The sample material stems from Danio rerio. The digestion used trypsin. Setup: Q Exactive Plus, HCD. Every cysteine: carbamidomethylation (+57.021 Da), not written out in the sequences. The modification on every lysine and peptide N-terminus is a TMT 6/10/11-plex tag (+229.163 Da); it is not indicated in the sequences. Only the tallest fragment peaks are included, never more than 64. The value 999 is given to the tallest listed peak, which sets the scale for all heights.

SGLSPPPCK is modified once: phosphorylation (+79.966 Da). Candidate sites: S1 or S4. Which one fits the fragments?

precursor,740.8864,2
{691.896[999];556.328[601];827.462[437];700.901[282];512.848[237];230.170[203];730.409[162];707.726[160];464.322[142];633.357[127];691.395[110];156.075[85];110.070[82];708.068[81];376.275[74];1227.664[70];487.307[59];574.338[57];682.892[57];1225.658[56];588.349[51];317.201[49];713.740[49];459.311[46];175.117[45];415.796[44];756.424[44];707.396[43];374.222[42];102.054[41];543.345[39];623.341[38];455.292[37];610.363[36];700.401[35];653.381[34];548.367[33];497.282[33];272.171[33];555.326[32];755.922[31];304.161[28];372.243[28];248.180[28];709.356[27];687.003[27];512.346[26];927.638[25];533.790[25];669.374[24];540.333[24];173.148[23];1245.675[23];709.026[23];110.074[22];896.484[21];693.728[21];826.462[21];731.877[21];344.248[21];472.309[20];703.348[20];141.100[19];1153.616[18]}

b1 at 317.201, b2 at 374.222 and b3 at 487.307: consistent with S4, not with S1. The peptide is SGLS(ph)PPPCK, with the modification on S4.

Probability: 0.99
Interpreted peaks: prec-H3PO4++ = 691.896, b4-H3PO4 = 556.328, y5 = 827.462, intact tag = 230.170, y4 = 730.409, y3 = 633.357, y1 = 376.275, b3 = 487.307, b1 = 317.201, a3 = 459.311, b2 = 374.222, b5-H3PO4 = 653.381, y6-H3PO4 = 896.484, prec-H2O++ = 731.877